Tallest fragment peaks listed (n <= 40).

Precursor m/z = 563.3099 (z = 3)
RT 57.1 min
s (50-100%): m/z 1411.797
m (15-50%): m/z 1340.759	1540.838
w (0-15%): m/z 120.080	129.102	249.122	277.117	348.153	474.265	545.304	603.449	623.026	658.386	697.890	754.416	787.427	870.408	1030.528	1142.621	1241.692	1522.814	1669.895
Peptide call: FEAVVRQAELAIERG
Estimated confidence: 0.99
Modified residues: none
Theoretical neutral mass: 1686.9053 Da
Precursor error: +1.5 ppm
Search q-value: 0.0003
Source protein: Phosphatidylinositol 4-kinase type 2 (PI4K2A, A6QLN5)
Position in protein: 110-124
Residues the ladder does not order: R6-A8, I12-G15
Peak labels: y_13 = 1411.797, y_14 = 1540.838, y_12 = 1340.759, y_11 = 1241.692, immonium F = 120.080, a_2 = 249.122, b_2 = 277.117, y_5 = 545.304, y_10 = 1142.621, b_3 = 348.153, y_6 = 658.386, y_4 = 474.265, b_9 = 1030.528, y_7 = 787.427, y_13-NH3++ = 697.890

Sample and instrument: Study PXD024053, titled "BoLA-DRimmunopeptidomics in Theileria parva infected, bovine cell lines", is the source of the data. The material is from Bos taurus. Cell lysis, BoLA-I depletion then BoLA-DR immunoaffinity capture (ILA-21), acid elution, RP-HPLC fractionation with odd/even pooling; nanoLC-MS/MS on PepMap C18, HCD top20 on Orbitrap Fusion Lumos or Q Exactive HF-X. Digestion: none; peptides measured without protease treatment.